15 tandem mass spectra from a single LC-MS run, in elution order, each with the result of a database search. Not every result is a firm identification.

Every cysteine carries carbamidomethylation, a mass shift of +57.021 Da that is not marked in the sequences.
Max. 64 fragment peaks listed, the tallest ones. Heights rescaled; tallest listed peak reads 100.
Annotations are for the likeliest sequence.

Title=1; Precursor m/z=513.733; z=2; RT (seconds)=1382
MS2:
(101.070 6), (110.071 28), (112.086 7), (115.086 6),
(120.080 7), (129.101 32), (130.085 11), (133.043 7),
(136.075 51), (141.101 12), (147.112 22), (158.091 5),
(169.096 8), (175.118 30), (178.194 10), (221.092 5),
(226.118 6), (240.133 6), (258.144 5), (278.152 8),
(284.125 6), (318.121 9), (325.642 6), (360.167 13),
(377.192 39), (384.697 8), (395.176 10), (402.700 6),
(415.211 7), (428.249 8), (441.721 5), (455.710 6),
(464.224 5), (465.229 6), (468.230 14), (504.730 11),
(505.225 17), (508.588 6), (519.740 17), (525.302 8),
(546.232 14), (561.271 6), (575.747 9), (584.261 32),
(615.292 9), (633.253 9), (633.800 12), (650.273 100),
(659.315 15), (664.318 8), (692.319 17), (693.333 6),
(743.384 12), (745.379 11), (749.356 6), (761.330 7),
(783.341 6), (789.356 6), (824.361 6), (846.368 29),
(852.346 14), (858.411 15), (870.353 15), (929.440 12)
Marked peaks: {"175.118": "y1", "650.273": "y5", "325.642": "y5²⁺", "221.092": "b2", "377.192": "b3", "561.271": "b5", "692.319": "b6", "852.346": "b7", "158.091": "y1-NH3", "318.121": "y2-NH3", "633.253": "y5-NH3", "789.356": "y6-NH3", "395.176": "y6-NH3²⁺", "846.368": "y7-NH3", "360.167": "b3-NH3", "664.318": "a6", "504.730": "prec-H2O²⁺", "505.225": "prec-NH3²⁺", "112.086": "imm(R-NH3)", "133.043": "imm(C(cam))", "136.075": "imm(Y)"}
Sequences that fit:
1. YGRPSMCR 98%
Mods: only the fixed ones
Calculated monoisotopic mass: 1025.4535 Da
Share of listed intensity explained: 47%
Observed mass: 1025.451 Da

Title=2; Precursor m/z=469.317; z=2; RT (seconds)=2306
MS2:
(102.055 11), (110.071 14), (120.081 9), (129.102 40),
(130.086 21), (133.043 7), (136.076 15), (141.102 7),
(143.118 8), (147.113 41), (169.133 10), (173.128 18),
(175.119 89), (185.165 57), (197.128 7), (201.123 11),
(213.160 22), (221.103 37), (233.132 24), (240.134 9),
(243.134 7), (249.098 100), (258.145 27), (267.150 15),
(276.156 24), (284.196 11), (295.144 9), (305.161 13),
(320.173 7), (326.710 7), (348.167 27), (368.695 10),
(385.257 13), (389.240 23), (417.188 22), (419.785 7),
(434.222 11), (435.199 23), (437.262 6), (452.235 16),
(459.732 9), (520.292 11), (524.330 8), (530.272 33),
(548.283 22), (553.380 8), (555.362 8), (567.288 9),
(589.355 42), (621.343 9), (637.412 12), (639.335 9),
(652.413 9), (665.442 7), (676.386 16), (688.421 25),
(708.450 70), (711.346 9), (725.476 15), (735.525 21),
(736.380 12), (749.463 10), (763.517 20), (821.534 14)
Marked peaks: {"175.119": "y1", "385.257": "y3", "725.476": "y6", "419.785": "y7²⁺", "213.160": "b2", "284.196": "b3", "553.380": "b5", "763.517": "b7", "524.330": "y4-NH3", "637.412": "y5-NH3", "708.450": "y6-NH3", "821.534": "y7-NH3", "185.165": "a2", "735.525": "a7"}
Sequences that fit:
1. VIAIRPIR 98%
Mods: none
Calculated monoisotopic mass: 936.6233 Da
Share of listed intensity explained: 30%
Observed mass: 936.619 Da

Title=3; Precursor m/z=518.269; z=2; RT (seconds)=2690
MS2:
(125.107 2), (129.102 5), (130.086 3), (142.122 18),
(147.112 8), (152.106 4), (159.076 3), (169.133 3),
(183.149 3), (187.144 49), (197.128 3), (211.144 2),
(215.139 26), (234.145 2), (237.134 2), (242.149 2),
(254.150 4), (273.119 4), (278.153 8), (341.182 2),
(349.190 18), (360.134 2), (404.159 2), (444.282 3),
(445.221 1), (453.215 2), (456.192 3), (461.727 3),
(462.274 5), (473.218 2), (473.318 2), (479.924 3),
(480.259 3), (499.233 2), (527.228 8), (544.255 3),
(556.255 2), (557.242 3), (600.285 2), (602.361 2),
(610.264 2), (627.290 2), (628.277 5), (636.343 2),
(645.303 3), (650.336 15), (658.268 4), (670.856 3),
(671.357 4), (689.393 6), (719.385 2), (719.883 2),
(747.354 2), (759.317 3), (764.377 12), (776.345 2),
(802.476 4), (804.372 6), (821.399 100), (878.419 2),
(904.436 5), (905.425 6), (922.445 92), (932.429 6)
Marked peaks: {"147.112": "y1", "278.153": "y2", "349.190": "y3", "462.274": "y4", "650.336": "y6", "764.377": "y7", "821.399": "y8", "922.445": "y9", "461.727": "y9²⁺", "215.139": "b2", "129.102": "y1-H2O", "130.086": "y1-NH3", "747.354": "y7-NH3", "804.372": "y8-NH3", "904.436": "y9-H2O", "905.425": "y9-NH3", "453.215": "y9-NH3²⁺", "197.128": "b2-H2O", "254.150": "b3-H2O", "499.233": "b5-H2O", "556.255": "b6-H2O", "557.242": "b6-NH3", "187.144": "a2", "159.076": "int TG", "242.149": "int GLA", "273.119": "int TGN", "360.134": "int GNMG", "404.159": "int TGNM"}
Sequences that fit:
1. ITGNMGLAMK 99%
Mods: none
Calculated monoisotopic mass: 1034.5253 Da
Share of listed intensity explained: 77%
Observed mass: 1034.523 Da

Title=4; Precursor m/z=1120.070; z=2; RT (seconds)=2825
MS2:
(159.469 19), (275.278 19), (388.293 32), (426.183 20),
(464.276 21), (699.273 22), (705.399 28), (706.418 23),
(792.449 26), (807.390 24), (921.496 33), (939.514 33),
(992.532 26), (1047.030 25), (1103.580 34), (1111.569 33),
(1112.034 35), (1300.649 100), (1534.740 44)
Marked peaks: {"388.293": "y3", "1300.649": "y11", "1534.740": "y13", "705.399": "b6", "792.449": "b7", "939.514": "b8", "1047.030": "b18²⁺", "921.496": "b8-H2O", "1111.569": "prec-NH3²⁺"}
Sequences that fit:
1. ILVNHQSFPNEENDVDKIK 90%
Mods: none
Calculated monoisotopic mass: 2238.1281 Da
Share of listed intensity explained: 59%
Observed mass: 2238.125 Da

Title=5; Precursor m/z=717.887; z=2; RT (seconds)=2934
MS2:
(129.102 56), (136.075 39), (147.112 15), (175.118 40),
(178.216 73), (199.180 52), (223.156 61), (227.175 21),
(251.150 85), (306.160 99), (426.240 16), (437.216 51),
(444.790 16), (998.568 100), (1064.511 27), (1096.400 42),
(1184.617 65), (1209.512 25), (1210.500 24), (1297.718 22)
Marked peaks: {"175.118": "y1", "998.568": "y10", "1184.617": "y12", "1297.718": "y13", "251.150": "b2", "437.216": "b4", "223.156": "a2"}
Sequences that fit:
1. HLGEPPSALGLSTR 90%
Mods: none
Calculated monoisotopic mass: 1433.7627 Da
Share of listed intensity explained: 46%
Observed mass: 1433.759 Da

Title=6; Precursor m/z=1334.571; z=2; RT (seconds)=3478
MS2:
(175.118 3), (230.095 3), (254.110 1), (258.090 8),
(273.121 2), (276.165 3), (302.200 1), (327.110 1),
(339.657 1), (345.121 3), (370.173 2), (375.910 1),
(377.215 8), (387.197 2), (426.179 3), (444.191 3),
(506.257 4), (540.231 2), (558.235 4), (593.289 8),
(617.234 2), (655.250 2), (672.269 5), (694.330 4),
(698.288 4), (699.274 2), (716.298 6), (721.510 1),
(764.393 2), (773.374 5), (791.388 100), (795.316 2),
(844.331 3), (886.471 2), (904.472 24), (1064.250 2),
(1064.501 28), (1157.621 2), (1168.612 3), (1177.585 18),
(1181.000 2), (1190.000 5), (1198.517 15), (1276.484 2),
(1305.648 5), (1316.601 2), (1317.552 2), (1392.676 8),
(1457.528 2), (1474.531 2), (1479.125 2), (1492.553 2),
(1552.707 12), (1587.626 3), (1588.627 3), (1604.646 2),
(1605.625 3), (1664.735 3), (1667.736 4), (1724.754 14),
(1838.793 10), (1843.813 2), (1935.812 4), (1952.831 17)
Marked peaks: {"175.118": "y1", "276.165": "y2", "377.215": "y3", "506.257": "y4", "593.289": "y5", "694.330": "y6", "791.388": "y7", "904.472": "y8", "1064.501": "y9", "1177.585": "y10", "1305.648": "y11", "1392.676": "y12", "1552.707": "y13", "1667.736": "y14", "1724.754": "y15", "1838.793": "y16", "1952.831": "y17", "1198.517": "y21²⁺", "273.121": "b3", "370.173": "b4", "617.234": "b6", "716.298": "b7", "1604.646": "b15", "773.374": "y7-H2O", "886.471": "y8-H2O", "1935.812": "y17-NH3", "1190.000": "y21-NH3²⁺", "698.288": "b7-H2O", "699.274": "b7-NH3", "1474.531": "b14-NH3", "1587.626": "b15-NH3", "230.095": "int PC-CO", "258.090": "int PC", "327.110": "int PCS-H2O", "345.121": "int PCS", "444.191": "int PCSV", "558.235": "int PCSVN", "1588.627": "b15-NH3+i"}
Sequences that fit:
1. GTNPCSVNNGDCSQLCLPTSETTR 99%
Mods: only the fixed ones
Calculated monoisotopic mass: 2667.1323 Da
Share of listed intensity explained: 86%
Observed mass: 2667.127 Da

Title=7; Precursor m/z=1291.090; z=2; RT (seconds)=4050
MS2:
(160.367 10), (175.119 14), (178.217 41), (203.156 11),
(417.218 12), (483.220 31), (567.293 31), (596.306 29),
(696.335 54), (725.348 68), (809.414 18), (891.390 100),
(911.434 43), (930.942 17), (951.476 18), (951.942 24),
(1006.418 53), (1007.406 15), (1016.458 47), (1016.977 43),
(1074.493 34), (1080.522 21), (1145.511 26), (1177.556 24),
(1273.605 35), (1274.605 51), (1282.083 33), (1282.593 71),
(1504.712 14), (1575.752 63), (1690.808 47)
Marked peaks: {"175.119": "y1", "417.218": "y3", "891.390": "y8", "1006.418": "y9", "951.942": "y17²⁺", "1016.458": "y18²⁺", "1177.556": "b10", "1575.752": "b14", "1690.808": "b15", "1273.605": "b11-NH3", "1282.083": "prec-H2O²⁺", "1282.593": "prec-NH3²⁺", "1274.605": "b11-NH3+i"}
Sequences that fit:
1. IAYSDEVRNELLGDDGNSSENQR 90%
Mods: none
Calculated monoisotopic mass: 2580.1688 Da
Share of listed intensity explained: 52%
Observed mass: 2580.165 Da

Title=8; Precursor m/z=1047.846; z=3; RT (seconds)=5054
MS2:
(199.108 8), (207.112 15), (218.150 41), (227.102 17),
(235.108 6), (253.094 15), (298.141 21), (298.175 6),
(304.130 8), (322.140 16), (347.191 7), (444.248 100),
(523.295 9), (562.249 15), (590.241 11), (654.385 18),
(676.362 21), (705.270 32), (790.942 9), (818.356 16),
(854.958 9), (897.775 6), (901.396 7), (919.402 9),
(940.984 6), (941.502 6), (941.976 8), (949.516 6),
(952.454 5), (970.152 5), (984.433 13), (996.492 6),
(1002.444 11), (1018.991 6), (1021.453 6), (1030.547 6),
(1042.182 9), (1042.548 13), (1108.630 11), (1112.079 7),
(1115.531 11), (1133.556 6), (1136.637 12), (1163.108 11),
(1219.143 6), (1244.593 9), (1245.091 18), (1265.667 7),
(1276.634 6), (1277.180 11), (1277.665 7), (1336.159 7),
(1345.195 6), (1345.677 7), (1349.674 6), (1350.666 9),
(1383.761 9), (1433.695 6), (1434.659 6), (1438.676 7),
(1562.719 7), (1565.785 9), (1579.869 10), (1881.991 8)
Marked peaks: {"218.150": "y2", "347.191": "y3", "444.248": "y4", "654.385": "y6", "1042.548": "y9", "1383.761": "y12", "1579.869": "y14", "854.958": "y15²⁺", "940.984": "y17²⁺", "1112.079": "y20²⁺", "1219.143": "y22²⁺", "1345.195": "y24²⁺", "235.108": "b2", "322.140": "b3", "590.241": "b5", "705.270": "b6", "818.356": "b7", "919.402": "b8", "1244.593": "b22²⁺", "1349.674": "b24²⁺", "996.492": "y18-NH3²⁺", "304.130": "b3-H2O", "901.396": "b8-H2O", "1002.444": "b9-H2O", "1115.531": "b10-H2O", "207.112": "a2", "562.249": "a5", "1042.182": "prec-NH3³⁺", "199.108": "int EP-CO", "227.102": "int EP", "253.094": "int HD", "298.141": "int PEA", "1245.091": "b22²⁺+i"}
Sequences that fit:
1. SFSMHDLTTIQGDEPVGQRPYQPLPEAK 99%
Mods: none
Calculated monoisotopic mass: 3140.5237 Da
Share of listed intensity explained: 67%
Observed mass: 3140.516 Da

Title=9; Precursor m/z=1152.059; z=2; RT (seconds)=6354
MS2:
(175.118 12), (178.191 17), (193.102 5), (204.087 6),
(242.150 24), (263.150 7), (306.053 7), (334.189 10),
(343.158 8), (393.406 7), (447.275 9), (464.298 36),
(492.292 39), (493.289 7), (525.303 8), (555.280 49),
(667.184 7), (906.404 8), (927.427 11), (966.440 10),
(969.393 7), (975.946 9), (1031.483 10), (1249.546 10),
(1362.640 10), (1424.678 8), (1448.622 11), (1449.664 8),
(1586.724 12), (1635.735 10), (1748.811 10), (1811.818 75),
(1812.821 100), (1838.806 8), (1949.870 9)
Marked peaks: {"175.118": "y1", "555.280": "y4", "927.427": "y7", "1586.724": "y12", "1811.818": "y14", "906.404": "y14²⁺", "1031.483": "y16²⁺", "242.150": "b3", "492.292": "b5", "1748.811": "b15", "966.440": "y15-NH3²⁺", "464.298": "a5", "1812.821": "y14+i"}
Sequences that fit:
1. GLALHPQYGYLYWADWGHR 90%
Mods: none
Calculated monoisotopic mass: 2302.1072 Da
Share of listed intensity explained: 68%
Observed mass: 2302.103 Da

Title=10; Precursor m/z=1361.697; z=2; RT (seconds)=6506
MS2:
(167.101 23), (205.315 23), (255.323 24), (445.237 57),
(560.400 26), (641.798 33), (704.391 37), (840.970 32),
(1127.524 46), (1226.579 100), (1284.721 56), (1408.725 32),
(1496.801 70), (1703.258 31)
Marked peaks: {"445.237": "y4", "1284.721": "y12", "1496.801": "y14", "1127.524": "b11", "1226.579": "b12"}
Sequences that fit:
1. ANSGLSMESIHVPDPVISIAMKPSNK 60%
Observed mass: 2721.379 Da

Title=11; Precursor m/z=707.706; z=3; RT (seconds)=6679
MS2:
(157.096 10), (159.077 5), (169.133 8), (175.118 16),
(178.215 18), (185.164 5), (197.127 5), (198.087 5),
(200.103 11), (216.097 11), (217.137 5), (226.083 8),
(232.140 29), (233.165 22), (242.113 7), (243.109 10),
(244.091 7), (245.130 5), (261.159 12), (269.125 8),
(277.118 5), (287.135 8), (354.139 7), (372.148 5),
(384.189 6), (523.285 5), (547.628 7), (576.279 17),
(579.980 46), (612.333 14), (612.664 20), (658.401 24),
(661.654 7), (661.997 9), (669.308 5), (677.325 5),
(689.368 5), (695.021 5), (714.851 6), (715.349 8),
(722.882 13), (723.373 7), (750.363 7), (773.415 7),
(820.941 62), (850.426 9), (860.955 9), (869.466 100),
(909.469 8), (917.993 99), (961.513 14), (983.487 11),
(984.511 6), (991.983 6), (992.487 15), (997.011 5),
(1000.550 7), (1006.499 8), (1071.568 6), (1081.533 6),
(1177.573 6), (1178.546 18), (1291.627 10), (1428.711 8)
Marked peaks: {"175.118": "y1", "658.401": "y5", "722.882": "y12²⁺", "820.941": "y14²⁺", "869.466": "y15²⁺", "917.993": "y16²⁺", "961.513": "y17²⁺", "997.011": "y18²⁺", "200.103": "b3", "287.135": "b4", "384.189": "b5", "860.955": "y15-NH3²⁺", "909.469": "y16-NH3²⁺", "269.125": "b4-H2O", "159.077": "int AS", "169.133": "int PV-CO", "197.127": "int PV", "198.087": "int GAS-H2O", "216.097": "int GAS"}
Sequences that fit:
1. AGASPPPVSELDRADAWLLR 90%
Mods: none
Calculated monoisotopic mass: 2120.1015 Da
Share of listed intensity explained: 48%
Observed mass: 2120.096 Da

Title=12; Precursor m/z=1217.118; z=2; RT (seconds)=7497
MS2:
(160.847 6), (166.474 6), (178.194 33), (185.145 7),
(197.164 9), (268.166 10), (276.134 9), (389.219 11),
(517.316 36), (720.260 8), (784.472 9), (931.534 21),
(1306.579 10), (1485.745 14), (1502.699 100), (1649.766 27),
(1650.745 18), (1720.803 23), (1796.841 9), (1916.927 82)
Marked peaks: {"1306.579": "y11", "1502.699": "y13", "1649.766": "y14", "1720.803": "y15", "1916.927": "y17", "517.316": "b4", "784.472": "b7", "931.534": "b8", "268.166": "int PVA", "276.134": "int QF", "389.219": "int QFL"}
Sequences that fit:
1. KQFLPVAFPVGNAFSYYQSNR 90%
Mods: none
Calculated monoisotopic mass: 2432.2277 Da
Share of listed intensity explained: 75%
Observed mass: 2432.221 Da

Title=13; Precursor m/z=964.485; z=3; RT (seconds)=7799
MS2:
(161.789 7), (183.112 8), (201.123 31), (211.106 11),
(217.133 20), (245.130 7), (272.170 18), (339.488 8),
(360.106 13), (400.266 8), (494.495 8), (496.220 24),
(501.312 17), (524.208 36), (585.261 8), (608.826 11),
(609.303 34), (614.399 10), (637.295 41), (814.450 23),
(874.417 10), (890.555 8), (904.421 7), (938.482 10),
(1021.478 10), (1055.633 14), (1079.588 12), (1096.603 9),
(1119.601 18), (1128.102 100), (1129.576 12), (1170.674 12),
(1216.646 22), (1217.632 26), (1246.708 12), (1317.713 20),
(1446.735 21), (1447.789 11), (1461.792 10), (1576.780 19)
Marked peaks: {"272.170": "y2", "400.266": "y3", "501.312": "y4", "614.399": "y5", "890.555": "y7", "1246.708": "y10", "1461.792": "y12", "1576.780": "y13", "211.106": "b2-H2O", "201.123": "a2", "360.106": "int EDD"}
Sequences that fit:
1. EVEDDLGLSMLIDSQNNQYILTKPR 90%
Mods: none
Calculated monoisotopic mass: 2890.4382 Da
Share of listed intensity explained: 22%
Observed mass: 2890.433 Da
Looks chimeric with: GEEAHLPPVSDLTVEFDKLNLQNIGR/3 at m/z 964.50, with b5 524.208, b6 637.295, y7 814.450, y9 1055.633

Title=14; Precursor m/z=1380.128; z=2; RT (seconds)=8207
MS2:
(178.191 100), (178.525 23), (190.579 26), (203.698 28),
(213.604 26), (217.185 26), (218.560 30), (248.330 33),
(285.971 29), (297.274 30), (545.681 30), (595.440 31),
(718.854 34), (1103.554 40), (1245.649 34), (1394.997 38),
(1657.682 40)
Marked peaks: {"1657.682": "b14"}
Sequences that fit:
1. FCSINSGLHSYMEMPLECILTEK 60%
Observed mass: 2758.241 Da

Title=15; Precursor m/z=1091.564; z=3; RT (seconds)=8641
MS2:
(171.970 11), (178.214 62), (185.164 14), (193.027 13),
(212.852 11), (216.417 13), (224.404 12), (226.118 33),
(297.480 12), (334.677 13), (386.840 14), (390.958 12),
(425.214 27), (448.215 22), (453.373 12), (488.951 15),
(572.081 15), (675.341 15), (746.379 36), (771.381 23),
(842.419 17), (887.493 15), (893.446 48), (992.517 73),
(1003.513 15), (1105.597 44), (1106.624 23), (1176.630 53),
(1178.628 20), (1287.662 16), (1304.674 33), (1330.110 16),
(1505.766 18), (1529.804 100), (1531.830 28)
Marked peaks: {"448.215": "y4", "675.341": "y6", "746.379": "y7", "893.446": "y8", "992.517": "y9", "1105.597": "y10", "1176.630": "y11", "1529.804": "y14", "1304.674": "b13", "1287.662": "y12-NH3", "185.164": "a2", "226.118": "int PQ", "425.214": "int PQQA"}
Sequences that fit:
1. LVYPPGFMGLAASLYYPQQAIVFAQVSGER 90%
Mods: none
Calculated monoisotopic mass: 3271.6740 Da
Share of listed intensity explained: 57%
Observed mass: 3271.670 Da

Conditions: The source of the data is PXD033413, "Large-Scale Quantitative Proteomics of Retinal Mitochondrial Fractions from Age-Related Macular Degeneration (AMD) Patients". The material is from Homo sapiens. Sample conditions: material: retinal pigment epithelium, organelle-enriched fraction; clinical group: early AMD (Minnesota Grading System stage 2). Enzyme used for proteolysis: trypsin. Recorded on Orbitrap Fusion Lumos.